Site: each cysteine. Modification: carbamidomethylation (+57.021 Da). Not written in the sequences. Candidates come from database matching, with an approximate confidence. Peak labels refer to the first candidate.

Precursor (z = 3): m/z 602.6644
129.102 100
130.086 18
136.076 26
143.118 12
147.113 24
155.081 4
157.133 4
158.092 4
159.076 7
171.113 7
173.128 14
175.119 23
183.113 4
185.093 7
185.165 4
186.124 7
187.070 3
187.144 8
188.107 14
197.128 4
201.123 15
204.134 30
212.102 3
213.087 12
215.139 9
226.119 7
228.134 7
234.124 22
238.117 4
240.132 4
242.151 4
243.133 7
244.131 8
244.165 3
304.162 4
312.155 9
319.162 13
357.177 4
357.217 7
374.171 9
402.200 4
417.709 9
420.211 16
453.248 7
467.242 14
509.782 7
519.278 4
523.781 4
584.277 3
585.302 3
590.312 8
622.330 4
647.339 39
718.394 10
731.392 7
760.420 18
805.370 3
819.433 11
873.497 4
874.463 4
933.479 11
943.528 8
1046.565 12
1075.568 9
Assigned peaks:
147.113,y1 +K
204.134,y2 +G
319.162,y3 +D
420.211,y4 +T
519.278,y5 +V
590.312,y6 +A
647.339,y7 +G
760.420,y8 +I
873.497,y9 +I
622.330,b5
417.709,b7++ +PD
933.479,b8 +V
467.242,b8++
1046.565,b9 +I
523.781,b9++
129.102,y1-H2O
130.086,y1-NH3
186.124,y2-H2O
402.200,y4-H2O
228.134,int(GAV)
242.151,int(IGA)
312.155,int(PDV)
Putative IDs: {"IKQDHPDVIIGAVTDGK": 0.99}
Modified residues: none | Calculated monoisotopic mass: 1804.9683 Da | Share of listed intensity explained: 52% | Cleavages seen: 11 of 16 | Protein match: Haloacid dehalogenase-like hydrolase (PHATRDRAFT_47922, B7G5D1) | Position in protein: 210-226 | Species: Phaeodactylum tricornutum | Residues whose order the peaks leave open: I1-H5, P6-D7

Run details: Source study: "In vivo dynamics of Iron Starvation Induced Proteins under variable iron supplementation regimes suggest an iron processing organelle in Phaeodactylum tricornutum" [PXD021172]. Taxon: Phaeodactylum tricornutum. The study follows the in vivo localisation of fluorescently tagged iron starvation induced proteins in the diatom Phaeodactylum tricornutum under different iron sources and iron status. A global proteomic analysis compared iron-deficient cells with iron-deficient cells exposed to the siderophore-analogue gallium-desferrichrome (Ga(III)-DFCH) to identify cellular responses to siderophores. Conditions of this sample: material: cells. Enzyme used for proteolysis: trypsin. Acquisition was done on Q Exactive Plus.